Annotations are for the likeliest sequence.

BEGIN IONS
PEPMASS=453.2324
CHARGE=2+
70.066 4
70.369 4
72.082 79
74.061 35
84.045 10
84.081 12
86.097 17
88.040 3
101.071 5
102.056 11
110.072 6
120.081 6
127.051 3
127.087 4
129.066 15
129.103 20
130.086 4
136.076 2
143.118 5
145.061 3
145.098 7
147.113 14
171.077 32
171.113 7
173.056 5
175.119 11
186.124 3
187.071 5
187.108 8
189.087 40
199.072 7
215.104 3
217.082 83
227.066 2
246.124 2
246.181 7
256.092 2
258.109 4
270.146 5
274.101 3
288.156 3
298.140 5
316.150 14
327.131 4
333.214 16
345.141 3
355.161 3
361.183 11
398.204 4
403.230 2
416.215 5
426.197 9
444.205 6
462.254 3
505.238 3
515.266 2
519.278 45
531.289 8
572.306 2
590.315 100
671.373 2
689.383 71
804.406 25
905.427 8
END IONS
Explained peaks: 147.113 is y1 | 246.181 is y2 | 333.214 is y3 | 462.254 is y4 | 519.278 is y5 | 590.315 is y6 | 689.383 is y7 | 804.406 is y8 | 217.082 is b2 | 316.150 is b3 | 444.205 is b5 | 129.103 is y1-18 | 130.086 is y1-17 | 572.306 is y6-18 | 671.373 is y7-18 | 199.072 is b2-18 | 298.140 is b3-18 | 426.197 is b5-18 | 74.061 is a1 | 189.087 is a2 | 288.156 is a3 | 416.215 is a5 | 101.071 is int(AG-28) | 129.066 is int(AG) | 143.118 is int(VA-28) | 171.113 is int(VA) | 187.071 is int(GE) | 187.108 is int(SV) | 215.104 is int(DV) | 256.092 is int(GES-18) | 258.109 is int(AGE) | 274.101 is int(GES) | 345.141 is int(AGES) | 72.082 is imm. V | 84.045 is imm. E-18 | 84.081 is imm. K-17 | 88.040 is imm. D | 102.056 is imm. E
Leading candidate: TDVAGESVK (very strong)
Modifications: none | Monoisotopic mass: 904.4502 Da | Intensity explained: 81% | Cleavages seen: 8 of 8 | Precursor neutral mass: 904.450 Da

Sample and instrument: Species: Enterobacter cloacae. Sample details: strain: ATCC 23355; material: cell lysate; extract: streptavidin enrichment of click-labelled proteins. The digestion used trypsin. Instrument of acquisition: Q Exactive Plus. These are deconvoluted peaks, so an ion of higher charge, the precursor included, can appear at its 1+ m/z.